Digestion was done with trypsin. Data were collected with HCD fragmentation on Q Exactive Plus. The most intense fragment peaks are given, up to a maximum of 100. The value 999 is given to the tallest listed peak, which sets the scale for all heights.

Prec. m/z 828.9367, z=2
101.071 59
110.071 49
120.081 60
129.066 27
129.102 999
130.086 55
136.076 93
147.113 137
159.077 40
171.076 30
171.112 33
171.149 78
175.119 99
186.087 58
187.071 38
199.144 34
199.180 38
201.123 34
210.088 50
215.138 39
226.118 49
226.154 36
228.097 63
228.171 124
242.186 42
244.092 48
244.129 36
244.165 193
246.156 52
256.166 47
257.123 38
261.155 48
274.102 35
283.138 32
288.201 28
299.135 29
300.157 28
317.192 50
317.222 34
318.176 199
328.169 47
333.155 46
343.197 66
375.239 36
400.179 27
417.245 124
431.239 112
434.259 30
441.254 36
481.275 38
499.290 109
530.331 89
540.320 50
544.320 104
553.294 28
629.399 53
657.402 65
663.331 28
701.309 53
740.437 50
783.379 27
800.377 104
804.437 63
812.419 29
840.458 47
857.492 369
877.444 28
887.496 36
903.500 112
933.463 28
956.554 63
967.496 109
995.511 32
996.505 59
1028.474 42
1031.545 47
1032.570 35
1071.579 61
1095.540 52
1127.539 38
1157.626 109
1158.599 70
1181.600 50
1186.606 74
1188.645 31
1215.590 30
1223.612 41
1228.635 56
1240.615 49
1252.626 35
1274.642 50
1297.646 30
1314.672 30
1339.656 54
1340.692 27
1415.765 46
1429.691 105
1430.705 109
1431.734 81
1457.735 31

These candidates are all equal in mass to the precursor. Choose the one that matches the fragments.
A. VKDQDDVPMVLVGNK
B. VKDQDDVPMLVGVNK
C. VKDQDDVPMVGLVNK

A
Series b and y, matched ions: 19 for A, 17 for B and 17 for C.

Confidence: near certain, 99%
Assignments: y1-H2O = 129.10, y8 = 857.49, y3 = 318.18, y1 = 147.11, y4 = 417.25, b2 = 228.17, y13 iso1 = 1430.71, y13 = 1429.69, b7 = 800.38, y5 = 530.33, y11 = 1186.61, b3 = 343.20, y9 = 956.55, y10 = 1071.58, immonium Q = 101.07, y1-NH3 = 130.09, b6 = 701.31, y6 = 629.40, PMVLV internal = 540.32, b11 = 1240.62, y2 = 261.16, VPM internal = 328.17, y8-NH3 = 840.46, b9 = 1028.47, b10 = 1127.54, y2-NH3 = 244.13, PMVL internal = 441.25, y12 = 1314.67, y12-NH3 = 1297.65